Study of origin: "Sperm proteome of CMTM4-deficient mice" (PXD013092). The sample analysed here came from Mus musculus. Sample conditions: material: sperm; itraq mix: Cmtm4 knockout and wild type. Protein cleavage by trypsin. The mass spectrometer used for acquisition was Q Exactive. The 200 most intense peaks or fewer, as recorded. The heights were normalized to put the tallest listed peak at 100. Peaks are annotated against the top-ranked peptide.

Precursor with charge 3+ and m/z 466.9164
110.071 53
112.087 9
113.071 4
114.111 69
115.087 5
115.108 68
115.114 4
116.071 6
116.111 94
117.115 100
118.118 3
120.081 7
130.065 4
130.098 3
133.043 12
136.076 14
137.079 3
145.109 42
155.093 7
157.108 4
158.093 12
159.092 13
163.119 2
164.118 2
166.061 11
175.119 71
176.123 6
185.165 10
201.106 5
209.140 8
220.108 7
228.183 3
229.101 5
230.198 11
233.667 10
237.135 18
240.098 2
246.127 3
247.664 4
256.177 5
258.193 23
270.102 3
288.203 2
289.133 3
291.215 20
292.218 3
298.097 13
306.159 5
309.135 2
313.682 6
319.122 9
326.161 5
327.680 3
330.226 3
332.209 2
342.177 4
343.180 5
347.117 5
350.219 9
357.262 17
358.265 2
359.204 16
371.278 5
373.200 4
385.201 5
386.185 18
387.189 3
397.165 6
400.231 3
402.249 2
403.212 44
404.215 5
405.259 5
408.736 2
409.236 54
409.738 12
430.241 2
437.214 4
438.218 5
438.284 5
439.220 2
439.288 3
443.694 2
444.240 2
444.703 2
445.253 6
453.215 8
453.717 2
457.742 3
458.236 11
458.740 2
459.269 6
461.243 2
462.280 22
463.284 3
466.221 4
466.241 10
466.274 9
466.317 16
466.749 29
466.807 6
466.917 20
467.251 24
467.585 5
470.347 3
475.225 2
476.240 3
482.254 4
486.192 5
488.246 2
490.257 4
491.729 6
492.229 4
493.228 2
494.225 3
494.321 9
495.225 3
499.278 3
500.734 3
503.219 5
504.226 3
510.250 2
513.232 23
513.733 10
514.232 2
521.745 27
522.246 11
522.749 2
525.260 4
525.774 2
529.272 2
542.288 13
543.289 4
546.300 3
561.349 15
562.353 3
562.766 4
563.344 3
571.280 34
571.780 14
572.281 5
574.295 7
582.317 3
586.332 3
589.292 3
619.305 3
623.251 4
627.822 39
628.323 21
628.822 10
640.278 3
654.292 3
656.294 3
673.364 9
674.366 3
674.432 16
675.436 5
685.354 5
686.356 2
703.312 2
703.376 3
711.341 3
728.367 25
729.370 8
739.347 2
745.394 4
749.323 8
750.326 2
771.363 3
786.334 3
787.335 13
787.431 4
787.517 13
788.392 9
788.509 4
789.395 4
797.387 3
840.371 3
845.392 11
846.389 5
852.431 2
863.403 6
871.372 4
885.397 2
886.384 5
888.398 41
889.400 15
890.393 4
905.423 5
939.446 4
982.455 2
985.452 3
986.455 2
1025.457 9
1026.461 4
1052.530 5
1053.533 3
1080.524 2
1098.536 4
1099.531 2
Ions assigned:
110.07 Imm-H
112.09 Imm-R-NH3
114.11 reporter
115.11 reporter
115.11 reporter
116.11 reporter
117.12 reporter
118.12 reporter isotope
133.04 Imm-C(cam)
145.11 whole tag
157.11 y1-H2O+
158.09 y1-NH3+
159.09 Imm-W
175.12 y1+
176.12 y1+ isotope
201.11 int. PM-CO
209.14 int. VH-CO
229.10 int. PM
230.20 a1+
237.14 int. VH
247.66 b3++
258.19 b1+
270.10 int. HC[+57.0215]-CO
289.13 y2-NH3+
298.10 int. HC[+57.0215]
306.16 y2+
319.12 int. C[+57.0215]W-CO
327.68 b4++
347.12 int. C[+57.0215]W
357.26 b2+
358.27 b2+ isotope
373.20 y5++
385.20 y3-H2O+
386.19 y3-NH3+
387.19 y3-NH3+ isotope
397.17 int. VHC[+57.0215]
403.21 y3+
404.22 y3+ isotope
444.70 y6-NH3++
453.22 y6++
453.72 y6++ isotope
461.24 precursor-NH3+++
466.92 precursor+++
467.25 precursor+++ isotope
467.59 precursor+++ 2nd isotope
490.26 b6-NH3++
494.32 b3+
503.22 int. C[+57.0215]WR
504.23 int. C[+57.0215]WR isotope
513.23 y7-NH3++
513.73 y7-NH3++ isotope
514.23 y7-NH3++ 2nd isotope
521.75 y7++
522.25 y7++ isotope
522.75 y7++ 2nd isotope
542.29 y4-NH3+
543.29 y4-NH3+ isotope
562.77 y8-NH3++
571.28 y8++
571.78 y8++ isotope
572.28 y8++ 2nd isotope
640.28 int. HC[+57.0215]WR
728.37 y5-NH3+
729.37 y5-NH3+ isotope
745.39 y5+
888.40 y6-NH3+
889.40 y6-NH3+ isotope
905.42 y6+
1025.46 y7-NH3+
1026.46 y7-NH3+ isotope
Likeliest peptide: [+144.1021]-IVHC[+57.0215]WRPMR [firm]
Formula: C59[13C]3H99N20[15N]O12S2; Calculated mass: 1397.7294 Da; Precursor mass error: -1.5 ppm; Intensity explained: 59%; Bonds covered: 7 of 8; Protein match: EF-hand calcium-binding domain-containing protein 6 (Efcab6, Q6P1E8); Protein positions: 1447-1455; Protein's organism: Mus musculus